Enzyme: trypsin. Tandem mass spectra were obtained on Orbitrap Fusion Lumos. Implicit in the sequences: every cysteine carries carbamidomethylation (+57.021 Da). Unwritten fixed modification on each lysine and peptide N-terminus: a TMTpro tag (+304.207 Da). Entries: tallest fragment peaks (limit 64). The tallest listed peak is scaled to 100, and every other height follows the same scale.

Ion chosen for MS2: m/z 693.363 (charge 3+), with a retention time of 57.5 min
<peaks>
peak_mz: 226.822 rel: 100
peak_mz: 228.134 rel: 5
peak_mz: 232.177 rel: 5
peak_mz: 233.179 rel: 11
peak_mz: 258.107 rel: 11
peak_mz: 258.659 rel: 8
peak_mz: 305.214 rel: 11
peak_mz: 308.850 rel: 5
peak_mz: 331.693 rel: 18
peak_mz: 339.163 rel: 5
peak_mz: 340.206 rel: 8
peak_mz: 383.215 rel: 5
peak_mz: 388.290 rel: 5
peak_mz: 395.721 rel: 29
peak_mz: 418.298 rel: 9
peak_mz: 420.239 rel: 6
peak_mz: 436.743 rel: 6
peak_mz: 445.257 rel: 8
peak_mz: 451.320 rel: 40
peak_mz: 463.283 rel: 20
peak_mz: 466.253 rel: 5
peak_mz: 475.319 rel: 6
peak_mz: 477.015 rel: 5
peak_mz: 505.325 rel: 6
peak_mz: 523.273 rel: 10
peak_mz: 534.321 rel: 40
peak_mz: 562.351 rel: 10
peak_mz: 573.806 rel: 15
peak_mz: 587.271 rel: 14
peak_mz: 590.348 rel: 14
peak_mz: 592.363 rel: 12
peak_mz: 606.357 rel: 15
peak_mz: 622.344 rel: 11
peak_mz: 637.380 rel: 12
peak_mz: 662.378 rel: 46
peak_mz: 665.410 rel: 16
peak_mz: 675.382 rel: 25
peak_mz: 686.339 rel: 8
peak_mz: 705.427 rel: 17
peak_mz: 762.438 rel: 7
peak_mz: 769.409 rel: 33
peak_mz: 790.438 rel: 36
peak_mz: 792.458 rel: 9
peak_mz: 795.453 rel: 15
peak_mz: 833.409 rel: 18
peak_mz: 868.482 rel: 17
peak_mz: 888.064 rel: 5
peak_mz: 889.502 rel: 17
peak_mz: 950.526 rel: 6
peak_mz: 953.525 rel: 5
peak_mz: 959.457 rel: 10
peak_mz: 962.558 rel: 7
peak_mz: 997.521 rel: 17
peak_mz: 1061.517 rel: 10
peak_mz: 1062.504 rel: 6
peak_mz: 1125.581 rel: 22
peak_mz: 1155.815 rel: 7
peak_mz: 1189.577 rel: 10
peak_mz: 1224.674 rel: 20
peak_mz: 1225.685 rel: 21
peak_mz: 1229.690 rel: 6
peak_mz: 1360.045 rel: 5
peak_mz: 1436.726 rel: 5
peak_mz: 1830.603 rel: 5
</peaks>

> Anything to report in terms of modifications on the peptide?
Yes. Modification entry: oxidation on M13.

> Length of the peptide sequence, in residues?
16 residues in total.

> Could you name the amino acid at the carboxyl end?
Arginine, written R.

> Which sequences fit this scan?
GTAQQVQEVFVGM(+15.99)AHR
Probability correct: 0.99

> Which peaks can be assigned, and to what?
intact tag at 305.214, y3 at 383.215, b2 at 463.283, y4-CH4SO at 466.253, y5-CH4SO at 523.273, b3 at 534.321, y5 at 587.271, y6-CH4SO at 622.344, b4 at 662.378, y6 at 686.339, a5 at 762.438, y7-CH4SO at 769.409, b5 at 790.438, y7 at 833.409, y8-CH4SO at 868.482, b6 at 889.502, y9-CH4SO at 997.521, y9 at 1061.517, y10-CH4SO at 1125.581, y10 at 1189.577
Likely also present: VAMVSM(+15.99)TGSVSAGEK/3 at m/z 693.38, with y1 at 451.320, b2 at 475.319, b3 at 606.357, y3 at 637.380, b4 at 705.427, b5 at 792.458, y5 at 795.453